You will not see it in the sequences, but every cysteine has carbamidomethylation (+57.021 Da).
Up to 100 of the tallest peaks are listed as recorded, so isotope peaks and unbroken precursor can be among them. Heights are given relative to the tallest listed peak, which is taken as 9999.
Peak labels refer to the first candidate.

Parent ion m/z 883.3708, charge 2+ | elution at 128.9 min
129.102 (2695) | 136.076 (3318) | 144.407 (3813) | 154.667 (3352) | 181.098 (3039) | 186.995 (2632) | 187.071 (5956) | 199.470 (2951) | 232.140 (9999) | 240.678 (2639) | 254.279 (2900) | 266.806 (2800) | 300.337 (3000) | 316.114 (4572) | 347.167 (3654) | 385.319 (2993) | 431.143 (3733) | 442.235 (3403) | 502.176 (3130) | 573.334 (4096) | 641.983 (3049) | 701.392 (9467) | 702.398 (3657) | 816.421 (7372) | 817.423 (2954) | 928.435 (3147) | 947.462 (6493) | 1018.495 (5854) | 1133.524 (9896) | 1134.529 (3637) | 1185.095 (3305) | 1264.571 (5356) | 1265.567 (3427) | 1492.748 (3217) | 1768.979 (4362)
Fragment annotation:
y2: 232.140
y3: 347.167
y5: 573.334
y7: 701.392
y8: 816.421
y9: 947.462
y10: 1018.495
y11: 1133.524
y12: 1264.571
b2: 187.071
b3: 316.114
b4: 431.143
b5: 502.176
y4-H2O: 442.235
y7 iso1: 702.398
y8 iso1: 817.423
y11 iso1: 1134.529
y12 iso1: 1265.567
Interpretation: DAEDAMDAMDGALLDGR (confidence 0.99)
Modified residues: none | Theoretical neutral mass: 1764.7295 Da | Precursor error: -1.4 ppm | Share of listed intensity explained: 64% | Precursor neutral mass: 1764.727 Da | Residues whose order the peaks leave open: D1-A2, G11-A12, G16-R17

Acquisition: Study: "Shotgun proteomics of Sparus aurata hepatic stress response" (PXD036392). The biological material was derived from Sparus aurata. Experimental condition: material: liver; trial: net handling; time: 45 days. Proteolysis: trypsin. Instrument of acquisition: Q Exactive.